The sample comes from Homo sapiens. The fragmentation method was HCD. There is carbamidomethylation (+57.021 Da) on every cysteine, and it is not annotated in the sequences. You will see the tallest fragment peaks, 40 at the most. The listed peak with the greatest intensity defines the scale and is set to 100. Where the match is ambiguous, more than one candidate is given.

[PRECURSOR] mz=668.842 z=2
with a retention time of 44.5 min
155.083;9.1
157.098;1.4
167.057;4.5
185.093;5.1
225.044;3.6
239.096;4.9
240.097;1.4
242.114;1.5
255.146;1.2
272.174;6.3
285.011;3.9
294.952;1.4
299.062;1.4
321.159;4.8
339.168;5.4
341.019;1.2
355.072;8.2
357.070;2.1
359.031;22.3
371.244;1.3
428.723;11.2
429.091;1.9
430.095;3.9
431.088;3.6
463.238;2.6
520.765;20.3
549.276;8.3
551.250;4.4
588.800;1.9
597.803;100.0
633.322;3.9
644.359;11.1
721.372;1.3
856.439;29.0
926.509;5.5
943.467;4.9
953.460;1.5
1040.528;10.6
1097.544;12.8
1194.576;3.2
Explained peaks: 272.174 -> y2 +PR | 371.244 -> y3 +V | 644.359 -> y5 +SW | 856.439 -> y7 +PD | 428.723 -> y7²⁺ | 943.467 -> y8 +S | 1040.528 -> y9 +P | 520.765 -> y9²⁺ | 1097.544 -> y10 +G | 549.276 -> y10²⁺ | 597.803 -> y11²⁺ +P | 633.322 -> y12²⁺ +A | 255.146 -> y2-NH3 | 588.800 -> y11-H2O²⁺ | 463.238 -> b6-H2O | 155.083 -> int. PG | 157.098 -> int. PS-CO | 185.093 -> int. PS | 242.114 -> int. GPS | 339.168 -> int. PGPS | 551.250 -> int. PGPSPD
Possible identities: {"AAPGPSPDSWVPR": 0.99}
Mods: none
Chemical formula: C60H89N17O18
Calculated mass: 1335.6571 Da
Explained intensity: 76%
Bonds covered: 9 of 12
Protein match: F-BAR domain only protein 1 (FCHO1, O14526)
Position in protein: 483-495
Organism: Homo sapiens
Precursor neutral mass: 1335.669 Da
Residues whose order the peaks leave open: P7-D8, S9-W10, P12-R13